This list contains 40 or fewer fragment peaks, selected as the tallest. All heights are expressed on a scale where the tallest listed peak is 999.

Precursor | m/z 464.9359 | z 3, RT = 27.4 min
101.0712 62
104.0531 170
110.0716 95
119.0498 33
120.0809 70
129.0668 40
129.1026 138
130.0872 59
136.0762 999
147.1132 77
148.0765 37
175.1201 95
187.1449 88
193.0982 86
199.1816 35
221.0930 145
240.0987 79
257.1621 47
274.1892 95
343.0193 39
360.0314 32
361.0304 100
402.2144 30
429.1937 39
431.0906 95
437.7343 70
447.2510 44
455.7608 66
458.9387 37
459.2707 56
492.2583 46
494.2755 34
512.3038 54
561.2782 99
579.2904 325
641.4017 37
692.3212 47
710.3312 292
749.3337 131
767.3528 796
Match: QQLLSNHAILQK
Est. probability: 90%
Monoisotopic mass: 1391.7885 Da; Precursor error: -1.9 ppm; Backbone bonds with an ion: 3 of 11; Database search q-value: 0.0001; From protein: t-SNARE VTI1 (VTI1, Q04338); Species: Saccharomyces cerevisiae; Neutral mass: 1391.786 Da; Residues the ladder does not order: Q1-L3, S5-Q11
Peak labels: 101.07 = a1; 110.07 = imm(H); 129.10 = y1-H2O; 130.09 = y1-NH3; 147.11 = y1; 240.10 = b2-NH3; 257.16 = y2-H2O; 402.21 = b7-H2O^2; 437.73 = b8-H2O^2; 447.25 = y8-NH3^2; 455.76 = y8^2; 458.94 = precursor-H2O^3; 459.27 = precursor-H2O^3 isotope; 494.28 = b9-H2O^2; 512.30 = y9^2

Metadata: The biological source of the sample is Saccharomyces cerevisiae. Sample conditions: material: mitochondria; method: Orbitrap Exploris 480, DDA positive mode. Enzymatic digestion was performed using trypsin.